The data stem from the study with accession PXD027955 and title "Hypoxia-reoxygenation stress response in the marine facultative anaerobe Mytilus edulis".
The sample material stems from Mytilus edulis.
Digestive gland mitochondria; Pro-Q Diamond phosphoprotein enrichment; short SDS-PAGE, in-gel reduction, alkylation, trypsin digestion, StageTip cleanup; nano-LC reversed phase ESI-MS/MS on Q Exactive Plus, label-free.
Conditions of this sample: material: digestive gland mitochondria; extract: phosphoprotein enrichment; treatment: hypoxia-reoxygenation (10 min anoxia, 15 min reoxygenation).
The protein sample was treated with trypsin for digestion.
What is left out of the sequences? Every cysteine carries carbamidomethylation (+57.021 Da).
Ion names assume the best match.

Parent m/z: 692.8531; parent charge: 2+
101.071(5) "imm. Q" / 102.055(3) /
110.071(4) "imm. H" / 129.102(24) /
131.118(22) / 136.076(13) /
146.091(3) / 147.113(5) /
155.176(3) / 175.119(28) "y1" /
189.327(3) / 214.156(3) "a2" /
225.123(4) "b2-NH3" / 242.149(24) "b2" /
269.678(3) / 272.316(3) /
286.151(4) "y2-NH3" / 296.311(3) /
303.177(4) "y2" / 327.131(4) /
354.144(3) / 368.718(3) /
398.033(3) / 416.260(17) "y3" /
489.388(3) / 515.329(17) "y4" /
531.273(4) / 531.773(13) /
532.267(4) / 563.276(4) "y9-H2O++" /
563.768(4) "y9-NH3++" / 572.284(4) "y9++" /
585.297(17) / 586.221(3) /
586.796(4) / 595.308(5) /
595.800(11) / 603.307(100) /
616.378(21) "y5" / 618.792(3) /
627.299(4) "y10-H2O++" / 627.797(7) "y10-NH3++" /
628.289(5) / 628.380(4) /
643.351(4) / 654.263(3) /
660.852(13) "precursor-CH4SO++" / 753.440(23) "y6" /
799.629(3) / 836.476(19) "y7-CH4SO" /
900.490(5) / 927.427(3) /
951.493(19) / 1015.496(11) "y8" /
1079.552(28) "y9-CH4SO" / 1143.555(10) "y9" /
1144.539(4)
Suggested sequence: LQQDM[+15.9949]HTVLQR
Confidence: confident, 99%
Modifications: oxidation on M5; Share of listed intensity explained: 45%; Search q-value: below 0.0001; Observed mass: 1383.692 Da